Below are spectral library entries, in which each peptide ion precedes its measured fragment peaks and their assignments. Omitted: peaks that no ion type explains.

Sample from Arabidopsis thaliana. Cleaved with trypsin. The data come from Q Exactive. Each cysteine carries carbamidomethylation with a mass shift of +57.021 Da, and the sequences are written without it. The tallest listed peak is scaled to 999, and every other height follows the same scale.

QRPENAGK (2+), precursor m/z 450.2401
129.1030 999 y1-H2O
130.0870 469 y1-NH3
147.1130 537 y1
186.1240 198 y2-H2O
187.1090 81 y2-NH3
204.1350 613 y2
227.1030 30 internal PE
267.1580 74 b2-H2O
268.1410 344 b2-NH3
275.1740 184 y3
285.1680 291 b2
304.1550 72 b5-H2O 2+
304.6490 32 b5-NH3 2+
308.1610 71 y6 2+
313.1560 134 b5 2+
340.1670 29 b6-NH3 2+
341.1480 76 internal PEN
348.6770 32 b6 2+
389.2160 98 y4
412.1850 34 internal PENA
441.2360 258 p-H2O 2+
441.7300 498 p-NH3 2+
483.2710 35 a4
494.2390 23 b4-NH3
500.2500 22 y5-H2O
511.2650 224 b4
597.3160 97 a5
607.3040 77 b5-H2O
608.2810 208 b5-NH3
615.3140 298 y6
625.3100 551 b5
668.3520 539 a6
678.3360 24 b6-H2O
679.3260 79 b6-NH3
696.3460 280 b6
725.3740 198 a7
735.3620 30 b7-H2O
736.3410 184 b7-NH3
753.3680 601 b7
Est. probability: 0.98

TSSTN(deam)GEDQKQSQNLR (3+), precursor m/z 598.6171
161.0930 906 a2
171.0770 522 b2-H2O
175.1200 175 y1
189.0880 706 b2
258.1110 152 b3-H2O
402.2470 162 y3
417.1270 109 internal N(deam)GED
437.2470 109 y7 2+
492.2720 116 y8-H2O 2+
501.2800 121 y8 2+
558.7940 120 y9 2+
617.3380 868 y5
643.3130 143 y11-NH3 2+
651.8260 719 y11 2+
700.8230 196 y12-NH3 2+
709.3420 865 y12 2+
745.3980 999 y6
750.8540 118 y13-H2O 2+
759.8620 333 y13 2+
803.3760 454 y14 2+
873.4880 407 y7
1001.5520 121 y8
Est. probability: 0.99

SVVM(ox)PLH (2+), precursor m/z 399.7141
156.0780 627 y1
159.1140 999 a2
187.1080 224 b2
269.1630 78 y2
274.6650 29 y5-CH4SO 2+
286.1740 24 b3
306.6640 34 y5 2+
358.1790 36 internal M(ox)PL
366.2150 443 y3
449.2530 96 y4-CH4SO
457.2520 32 internal VM(ox)PL
513.2500 118 y4
548.3180 103 y5-CH4SO
612.3200 117 y5
Est. probability: 0.98